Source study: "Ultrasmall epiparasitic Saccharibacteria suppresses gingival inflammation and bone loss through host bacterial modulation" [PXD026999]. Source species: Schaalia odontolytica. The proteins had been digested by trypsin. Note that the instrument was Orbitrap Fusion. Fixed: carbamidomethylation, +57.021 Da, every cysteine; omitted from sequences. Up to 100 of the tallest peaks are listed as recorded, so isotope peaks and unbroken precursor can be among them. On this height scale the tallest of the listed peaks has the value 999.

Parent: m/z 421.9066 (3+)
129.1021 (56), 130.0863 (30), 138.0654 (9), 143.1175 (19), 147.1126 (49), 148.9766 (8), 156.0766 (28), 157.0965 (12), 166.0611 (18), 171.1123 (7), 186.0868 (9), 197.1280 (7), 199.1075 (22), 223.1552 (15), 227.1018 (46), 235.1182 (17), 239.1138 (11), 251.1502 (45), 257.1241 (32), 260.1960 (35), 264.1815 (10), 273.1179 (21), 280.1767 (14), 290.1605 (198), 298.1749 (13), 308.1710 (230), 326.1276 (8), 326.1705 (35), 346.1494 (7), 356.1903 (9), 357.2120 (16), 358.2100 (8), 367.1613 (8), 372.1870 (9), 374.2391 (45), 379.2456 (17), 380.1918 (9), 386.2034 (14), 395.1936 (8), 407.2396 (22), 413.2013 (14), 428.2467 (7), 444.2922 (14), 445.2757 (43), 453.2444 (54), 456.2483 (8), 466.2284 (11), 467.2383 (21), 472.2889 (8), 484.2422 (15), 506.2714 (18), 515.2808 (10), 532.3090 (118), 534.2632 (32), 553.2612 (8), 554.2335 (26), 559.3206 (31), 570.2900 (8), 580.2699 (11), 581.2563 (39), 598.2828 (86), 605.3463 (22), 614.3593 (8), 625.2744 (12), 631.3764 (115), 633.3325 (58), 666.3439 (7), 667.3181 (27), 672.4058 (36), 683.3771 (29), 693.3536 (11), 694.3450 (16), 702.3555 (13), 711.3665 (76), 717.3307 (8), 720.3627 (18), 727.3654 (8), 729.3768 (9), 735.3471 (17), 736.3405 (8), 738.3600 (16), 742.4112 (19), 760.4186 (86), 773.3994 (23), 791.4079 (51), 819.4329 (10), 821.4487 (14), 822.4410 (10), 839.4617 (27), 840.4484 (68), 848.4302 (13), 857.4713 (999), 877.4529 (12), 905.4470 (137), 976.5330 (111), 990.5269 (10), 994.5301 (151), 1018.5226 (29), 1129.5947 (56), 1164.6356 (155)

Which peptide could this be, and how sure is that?
* VGLHPEVSANLK - high, 99%

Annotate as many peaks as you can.
a2	129.1021
y1-NH3	130.0863
internal GL-CO	143.1175
y1	147.1126
b2	157.0965
internal GL	171.1123
internal AN	186.0868
internal PE-CO	199.1075
internal LH-CO	223.1552
internal PE	227.1018
internal HP	235.1182
internal LH	251.1502
y2	260.1960
internal SAN	273.1179
internal GLH	308.1710
internal PEV	326.1705
y3-NH3	357.2120
internal VSAN	372.1870
y3	374.2391
a4	379.2456
internal SANL	386.2034
b4	407.2396
internal PEVS	413.2013
y4-NH3	428.2467
y4	445.2757
internal PEVSA	484.2422
y5-NH3	515.2808
y5	532.3090
internal PEVSAN	598.2828
y6	631.3764
b6	633.3325
y7-H2O	742.4112
y7	760.4186
b8	819.4329
y8-H2O	839.4617
y8-NH3	840.4484
y8	857.4713
y9	994.5301
y11	1164.6356

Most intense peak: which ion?
The annotation at m/z 857.4713 is y8, which stands for the last 8 residues (PEVSANLK), charge 1+.

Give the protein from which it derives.
Large ribosomal subunit protein bL9 (rplI, A0A0V8RZ27), residues 134 to 145.

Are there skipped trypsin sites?
There are none.